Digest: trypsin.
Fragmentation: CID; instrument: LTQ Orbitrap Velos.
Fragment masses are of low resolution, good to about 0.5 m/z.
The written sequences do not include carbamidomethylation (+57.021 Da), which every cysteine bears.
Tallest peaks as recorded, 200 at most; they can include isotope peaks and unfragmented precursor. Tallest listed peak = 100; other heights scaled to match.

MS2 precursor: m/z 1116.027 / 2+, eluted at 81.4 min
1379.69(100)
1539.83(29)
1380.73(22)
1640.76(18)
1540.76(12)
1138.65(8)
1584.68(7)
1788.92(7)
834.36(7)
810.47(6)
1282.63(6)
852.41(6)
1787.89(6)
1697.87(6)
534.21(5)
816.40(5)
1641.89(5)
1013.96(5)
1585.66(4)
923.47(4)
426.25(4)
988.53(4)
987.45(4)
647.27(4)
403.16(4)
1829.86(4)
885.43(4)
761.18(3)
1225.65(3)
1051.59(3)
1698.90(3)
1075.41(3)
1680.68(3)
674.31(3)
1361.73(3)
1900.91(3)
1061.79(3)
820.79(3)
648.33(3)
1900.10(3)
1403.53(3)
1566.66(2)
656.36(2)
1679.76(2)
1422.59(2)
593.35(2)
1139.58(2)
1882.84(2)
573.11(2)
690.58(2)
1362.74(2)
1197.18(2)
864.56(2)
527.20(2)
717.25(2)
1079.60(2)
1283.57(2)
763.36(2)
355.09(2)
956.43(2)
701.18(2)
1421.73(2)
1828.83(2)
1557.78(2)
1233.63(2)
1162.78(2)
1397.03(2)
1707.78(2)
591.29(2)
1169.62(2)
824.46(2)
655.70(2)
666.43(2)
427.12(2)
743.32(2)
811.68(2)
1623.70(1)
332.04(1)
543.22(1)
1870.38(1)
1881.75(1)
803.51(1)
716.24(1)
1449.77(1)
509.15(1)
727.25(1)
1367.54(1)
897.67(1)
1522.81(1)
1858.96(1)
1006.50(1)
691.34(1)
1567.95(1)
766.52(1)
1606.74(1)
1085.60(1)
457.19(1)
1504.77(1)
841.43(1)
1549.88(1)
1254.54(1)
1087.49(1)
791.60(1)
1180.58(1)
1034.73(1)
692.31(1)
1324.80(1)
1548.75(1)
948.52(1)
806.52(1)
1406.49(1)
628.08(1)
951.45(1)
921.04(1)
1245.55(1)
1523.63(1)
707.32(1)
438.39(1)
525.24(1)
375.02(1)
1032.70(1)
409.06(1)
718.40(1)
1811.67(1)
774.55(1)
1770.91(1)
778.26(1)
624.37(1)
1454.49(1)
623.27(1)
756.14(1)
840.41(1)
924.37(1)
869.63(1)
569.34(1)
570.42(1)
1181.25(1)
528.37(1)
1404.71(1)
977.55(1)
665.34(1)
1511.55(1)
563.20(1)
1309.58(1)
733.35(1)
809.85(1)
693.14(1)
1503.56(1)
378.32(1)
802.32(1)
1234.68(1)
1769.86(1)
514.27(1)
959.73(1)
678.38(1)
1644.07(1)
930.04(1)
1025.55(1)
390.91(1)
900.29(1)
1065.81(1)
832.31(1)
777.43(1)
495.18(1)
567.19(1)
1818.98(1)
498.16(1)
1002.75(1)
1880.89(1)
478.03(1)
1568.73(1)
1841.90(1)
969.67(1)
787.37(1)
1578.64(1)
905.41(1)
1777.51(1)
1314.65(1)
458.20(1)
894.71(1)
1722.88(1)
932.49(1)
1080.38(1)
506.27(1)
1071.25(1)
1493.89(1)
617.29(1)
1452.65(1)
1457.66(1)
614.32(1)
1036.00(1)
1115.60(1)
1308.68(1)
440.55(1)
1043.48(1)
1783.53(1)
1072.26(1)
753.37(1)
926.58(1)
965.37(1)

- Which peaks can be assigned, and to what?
  1379.69 y13, 1539.83 y14, 1380.73 y13 13C, 1640.76 y15, 1540.76 y14 13C, 1138.65 y10, 1584.68 b15, 1788.92 y16 13C, 834.36 b8-H2O, 810.47 y7, 1282.63 y12, 852.41 b8, 1787.89 y16, 1697.87 b16, 534.21 y5, 1641.89 y15 13C, 1585.66 b15 13C, 923.47 y8, 426.25 b5-H2O, 988.53 b10-H2O, 647.27 y6, 403.16 y4, 1225.65 y11, 1051.59 y9, 1698.90 b16 13C, 1075.41 b11-H2O, 1680.68 b16-NH3, 674.31 b7-H2O, 1361.73 y13-H2O, 820.79 y15 2+, 1403.53 b14-H2O, 1566.66 b15-H2O, 1679.76 b16-H2O, 1139.58 y10 13C, 1882.84 b18-NH3, 573.11 b6-H2O, 690.58 y13 2+, 1283.57 y12 13C, 427.12 b5-H2O 13C, 924.37 y8 13C, 1404.71 b14-H2O 13C

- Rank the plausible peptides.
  {"SVDAAFTCPGSSQLYIMAGQK": "99%"}